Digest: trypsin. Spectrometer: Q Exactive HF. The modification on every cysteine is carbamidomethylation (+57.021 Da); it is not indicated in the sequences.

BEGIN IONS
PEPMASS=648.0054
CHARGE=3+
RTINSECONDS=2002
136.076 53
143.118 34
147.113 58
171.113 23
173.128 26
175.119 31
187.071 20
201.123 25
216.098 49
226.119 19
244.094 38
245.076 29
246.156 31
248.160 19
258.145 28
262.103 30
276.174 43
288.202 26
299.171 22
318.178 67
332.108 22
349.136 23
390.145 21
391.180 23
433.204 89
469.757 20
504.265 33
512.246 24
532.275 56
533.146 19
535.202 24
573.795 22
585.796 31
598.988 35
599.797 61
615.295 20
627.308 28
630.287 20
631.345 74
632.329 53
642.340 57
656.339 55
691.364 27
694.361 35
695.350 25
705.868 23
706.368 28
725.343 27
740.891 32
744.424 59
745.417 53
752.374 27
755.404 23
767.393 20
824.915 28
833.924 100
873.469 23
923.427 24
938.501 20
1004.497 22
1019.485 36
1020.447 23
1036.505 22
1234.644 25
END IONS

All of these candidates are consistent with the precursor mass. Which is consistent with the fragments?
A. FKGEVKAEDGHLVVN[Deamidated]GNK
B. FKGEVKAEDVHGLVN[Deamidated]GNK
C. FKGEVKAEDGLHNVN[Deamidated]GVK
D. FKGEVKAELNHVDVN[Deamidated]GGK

Answer: A, FKGEVKAEDGHLVVN[Deamidated]GNK. Matched b and y ions: 18 for A, 14 for B, 11 for C and 6 for D.

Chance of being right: 0.98
What each peak is: [(833.924, "y16++"), (433.204, "y4"), (631.345, "y6"), (318.178, "y3"), (599.797, "b11++"), (744.424, "y7"), (147.113, "y1"), (642.340, "p-NH3+++"), (532.275, "y5"), (656.339, "b12++"), (276.174, "b2"), (740.891, "y14++"), (245.076, "ED internal"), (706.368, "b13++ iso1"), (824.915, "y16-H2O++"), (627.308, "y12++"), (691.364, "y13++"), (705.868, "b13++"), (755.404, "b14++"), (1004.497, "b9"), (1036.505, "y10-NH3"), (469.757, "y9++"), (938.501, "y9"), (187.071, "GE internal")]